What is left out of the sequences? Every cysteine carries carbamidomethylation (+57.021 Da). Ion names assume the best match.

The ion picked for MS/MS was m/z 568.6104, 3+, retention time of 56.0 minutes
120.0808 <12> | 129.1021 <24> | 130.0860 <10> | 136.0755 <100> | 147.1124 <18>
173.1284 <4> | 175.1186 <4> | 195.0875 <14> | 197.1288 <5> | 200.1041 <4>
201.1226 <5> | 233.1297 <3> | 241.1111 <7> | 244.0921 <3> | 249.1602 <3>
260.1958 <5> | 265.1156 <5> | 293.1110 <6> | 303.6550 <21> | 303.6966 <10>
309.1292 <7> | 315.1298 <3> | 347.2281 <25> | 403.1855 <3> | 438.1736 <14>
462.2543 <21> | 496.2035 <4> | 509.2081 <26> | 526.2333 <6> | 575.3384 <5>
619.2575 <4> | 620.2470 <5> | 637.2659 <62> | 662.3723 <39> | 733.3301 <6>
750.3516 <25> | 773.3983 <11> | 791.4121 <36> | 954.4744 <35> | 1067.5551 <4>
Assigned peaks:
  129.1021 y1-H2O+
  130.0860 y1-NH3+
  136.0755 Y immonium
  147.1124 y1+
  173.1284 internal SI-CO
  195.0875 b2+
  200.1041 internal AQ
  201.1226 internal SI
  244.0921 internal NE
  260.1958 y2+
  265.1156 internal YE-CO
  293.1110 internal YE
  309.1292 b3+
  315.1298 internal NEA
  347.2281 y3+
  438.1736 b4+
  462.2543 y4+
  509.2081 b5+
  575.3384 y5+
  619.2575 b6-H2O+
  637.2659 b6+
  662.3723 y6+
  733.3301 b7-NH3+
  750.3516 b7+
  773.3983 y7-H2O+
  791.4121 y7+
  954.4744 y8+
  1067.5551 y9+
Rank 1: GHNEAQIYESIDSLK (prob. 0.99)
Mods: none
Chemical formula: C73H114N20O27
Precursor error: -4.0 ppm
Cleavages seen: 13 of 14
Protein: Heme chaperone HemW (IGS65_001555, A0AAX1K3C8)
Measured neutral mass: 1702.809 Da

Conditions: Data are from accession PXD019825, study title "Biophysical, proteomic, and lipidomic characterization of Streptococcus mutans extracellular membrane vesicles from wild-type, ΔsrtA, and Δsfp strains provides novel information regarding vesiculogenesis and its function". Material from Streptococcus mutans serotype C was analysed. Experimental condition: material: cytoplasmic membrane; medium: Terleckyj defined medium; genotype: wild type. The protein sample was treated with trypsin for digestion. The experiment used Q Exactive HF as its mass spectrometer.